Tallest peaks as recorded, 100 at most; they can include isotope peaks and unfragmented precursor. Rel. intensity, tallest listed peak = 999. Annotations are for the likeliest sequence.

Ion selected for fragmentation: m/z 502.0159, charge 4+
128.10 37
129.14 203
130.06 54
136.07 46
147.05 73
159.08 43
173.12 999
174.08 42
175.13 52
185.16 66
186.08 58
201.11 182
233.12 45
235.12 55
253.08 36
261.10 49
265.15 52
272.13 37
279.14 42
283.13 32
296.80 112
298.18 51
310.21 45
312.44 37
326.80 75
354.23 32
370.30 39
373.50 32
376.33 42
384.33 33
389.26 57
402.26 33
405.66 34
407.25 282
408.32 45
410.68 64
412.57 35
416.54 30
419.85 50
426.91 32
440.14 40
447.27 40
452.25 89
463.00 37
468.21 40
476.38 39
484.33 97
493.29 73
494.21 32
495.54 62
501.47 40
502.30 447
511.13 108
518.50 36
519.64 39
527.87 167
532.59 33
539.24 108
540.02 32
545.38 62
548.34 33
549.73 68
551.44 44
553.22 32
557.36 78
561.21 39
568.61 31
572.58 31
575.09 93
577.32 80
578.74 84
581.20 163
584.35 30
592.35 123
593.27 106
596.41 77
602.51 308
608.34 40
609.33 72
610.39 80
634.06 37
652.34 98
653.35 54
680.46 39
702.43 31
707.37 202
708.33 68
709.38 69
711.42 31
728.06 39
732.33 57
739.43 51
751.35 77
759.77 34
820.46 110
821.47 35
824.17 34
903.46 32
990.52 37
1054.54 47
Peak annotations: 147.05 is y1 +K; 310.21 is y2 +Y; 407.25 is y3 +P; 592.35 is y5 +GK; 296.80 is y5++; 707.37 is y6 +D; 820.46 is y7 +I; 484.33 is y8++ +M[Oxidation]; 1054.54 is y9 +S; 527.87 is y9++; 577.32 is y10++ +V; 578.74 is y15+++; 201.11 is b2 +SL; 272.13 is b3 +A; 739.43 is b7; 129.14 is y1-H2O; 389.26 is y3-H2O; 173.12 is a2; 511.13 is b10-H2O++ or b10-NH3++; 602.51 is y16+++ or b6; 136.07 is Imm-Y; 408.32 is y3 13C; 708.33 is y6 13C; 821.47 is y7 13C
Proposed peptide: SLASKDHIVSM[Oxidation]IDGKPYK
Certainty: 0.99
Mods: oxidation on M11 | Formula: C88H145N23O28S | Cleavages seen: 12 of 17 | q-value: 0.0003 | Order taken from the database: S1-L2, S4-H7, G14-K15

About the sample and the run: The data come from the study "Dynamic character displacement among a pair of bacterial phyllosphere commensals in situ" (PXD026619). The study's record names Rhizobium sp. Leaf68 and Sphingomonas sp. Leaf257. The peptides come from proteins digested with trypsin. The measurements used Orbitrap Fusion as the mass spectrometer and HCD for fragmentation. Fragment m/z values are accurate only to about 0.5.